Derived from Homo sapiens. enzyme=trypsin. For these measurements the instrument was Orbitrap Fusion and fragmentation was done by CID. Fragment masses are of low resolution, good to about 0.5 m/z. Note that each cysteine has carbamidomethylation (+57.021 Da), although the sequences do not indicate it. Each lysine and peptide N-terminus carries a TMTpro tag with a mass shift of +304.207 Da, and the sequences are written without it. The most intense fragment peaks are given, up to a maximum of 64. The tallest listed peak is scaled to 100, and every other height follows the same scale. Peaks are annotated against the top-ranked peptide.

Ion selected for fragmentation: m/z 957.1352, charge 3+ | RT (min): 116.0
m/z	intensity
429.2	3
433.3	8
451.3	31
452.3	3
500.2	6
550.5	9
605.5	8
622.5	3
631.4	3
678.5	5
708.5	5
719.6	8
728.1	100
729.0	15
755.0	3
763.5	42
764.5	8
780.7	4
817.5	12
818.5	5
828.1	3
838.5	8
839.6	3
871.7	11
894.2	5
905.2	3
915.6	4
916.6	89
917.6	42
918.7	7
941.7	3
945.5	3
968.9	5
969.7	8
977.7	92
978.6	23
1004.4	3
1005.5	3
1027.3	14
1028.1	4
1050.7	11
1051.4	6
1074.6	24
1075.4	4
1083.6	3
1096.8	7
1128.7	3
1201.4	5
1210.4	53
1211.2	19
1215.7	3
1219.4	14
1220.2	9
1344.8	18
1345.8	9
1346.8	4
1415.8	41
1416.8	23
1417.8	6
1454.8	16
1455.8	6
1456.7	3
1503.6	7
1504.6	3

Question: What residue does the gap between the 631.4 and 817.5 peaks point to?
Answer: Between the peaks lies a gap of 186.1, matching tryptophan (W), for which the residue mass is 186.1.

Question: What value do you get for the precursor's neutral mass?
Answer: 2868.384 Da. Working: subtract the proton mass 1.00728 from the m/z, then multiply by 3.

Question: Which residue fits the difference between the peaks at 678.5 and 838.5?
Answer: The gap equals 160.0 and corresponds to cysteine (C) with carbamidomethylation, which has a residue mass of 160.0.

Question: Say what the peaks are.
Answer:
451.3	y1 +K
550.5	y2 +V
678.5	y3 +Q
838.5	y4 +C
1083.6	y6 +MN
622.5	y7^2 +C
1454.8	y9 +PN
728.1	y9^2
763.5	y10^2 +A
828.1	y11^2 +E
871.7	y12^2 +S
977.7	y14^2 +PD
1027.3	y15^2 +V
1219.4	y18^2 +PTW
433.3	b1 +Q
631.4	b3 +PT
817.5	b4 +W
916.6	b5 +V
1128.7	b7 +PD
1215.7	b8 +S
1344.8	b9 +E
1415.8	b10 +A
708.5	b10^2
894.2	b13^2 +PNC
1096.8	b16^2 +MNC
1210.4	b18^2 +QV
719.6	y9-17^2
452.3	y1 M+1
818.5	b4 M+1
839.6	y4 M+1
917.6	b5 M+1
1345.8	b9 M+1
1416.8	b10 M+1
1455.8	y9 M+1

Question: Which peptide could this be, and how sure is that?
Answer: {"QPTWVPDSEAPNCMNCQVK": 0.99}

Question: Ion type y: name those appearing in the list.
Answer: y1, y2, y3, y4, y6, y7, y9, y10, y11, y12, y14, y15 and y18.